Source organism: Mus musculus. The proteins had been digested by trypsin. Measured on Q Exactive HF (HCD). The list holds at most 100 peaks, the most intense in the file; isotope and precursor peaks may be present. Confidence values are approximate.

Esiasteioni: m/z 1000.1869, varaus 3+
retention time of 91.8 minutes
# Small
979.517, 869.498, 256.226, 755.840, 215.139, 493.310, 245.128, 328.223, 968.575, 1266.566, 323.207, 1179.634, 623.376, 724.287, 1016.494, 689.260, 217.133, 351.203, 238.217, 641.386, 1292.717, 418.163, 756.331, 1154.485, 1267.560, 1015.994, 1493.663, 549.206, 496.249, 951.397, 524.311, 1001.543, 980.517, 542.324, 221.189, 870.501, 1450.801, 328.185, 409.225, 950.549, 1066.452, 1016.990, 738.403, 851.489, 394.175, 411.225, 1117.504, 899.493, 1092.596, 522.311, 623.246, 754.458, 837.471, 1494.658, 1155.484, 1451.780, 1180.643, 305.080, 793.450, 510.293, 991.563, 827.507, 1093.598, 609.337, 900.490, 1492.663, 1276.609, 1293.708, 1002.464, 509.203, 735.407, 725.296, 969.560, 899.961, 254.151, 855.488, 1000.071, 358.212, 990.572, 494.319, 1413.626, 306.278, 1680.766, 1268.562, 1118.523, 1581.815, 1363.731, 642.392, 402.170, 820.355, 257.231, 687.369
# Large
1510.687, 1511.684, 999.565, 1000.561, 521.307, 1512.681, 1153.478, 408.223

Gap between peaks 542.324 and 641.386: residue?
For a gap of 99.062, the match is valine (V), with residue mass 99.068.

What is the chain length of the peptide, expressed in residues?
Length: 28 residues.

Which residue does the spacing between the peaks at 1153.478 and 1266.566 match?
A gap of 113.088 fits leucine or isoleucine (L/I), residue mass 113.084.

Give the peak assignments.
y13 = 1510.687, y13 isotope = 1511.684, internal PGPVGI = 521.307, y13 2nd isotope = 1512.681, y10 = 1153.478, internal PGPVG = 408.223, b8 = 869.498, y13 2+ = 755.840, b2 = 215.139, internal PF = 245.128, b3 = 328.223, b9 = 968.575, y11 = 1266.566, b6-H2O = 623.376, y6 = 724.287, y19 2+ isotope = 1016.494, internal PF-CO = 217.133, internal VPGP = 351.203, b6 = 641.386, y10 isotope = 1154.485, y11 isotope = 1267.560, y19 2+ = 1015.994, y13-NH3 = 1493.663, b5-H2O = 524.311, b5 = 542.324, b8 isotope = 870.501, internal IVD = 328.185, internal PGPVG isotope = 409.225, b9-H2O = 950.549, y9 = 1066.452, y19 2+ 2nd isotope = 1016.990, b8-H2O = 851.489, y3 = 394.175, internal PGPVGI isotope = 522.311, y5 = 623.246, y13-NH3 isotope = 1494.658, y10 2nd isotope = 1155.484, y13-H2O = 1492.663, y4 = 509.203, y6 isotope = 725.296, internal VPG = 254.151, internal IPF = 358.212, y12 = 1413.626, y15 = 1680.766, y11 2nd isotope = 1268.562, b6 isotope = 642.392, y7-NH3 = 820.355

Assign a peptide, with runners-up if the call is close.
* TIIVDVLDVPGPVGIPFLSDNLTNDSC[Carbamidomethyl]K (very strong)

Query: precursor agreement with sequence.
The calculated m/z equals 1000.1862; accordingly, the error equals +0.7 ppm.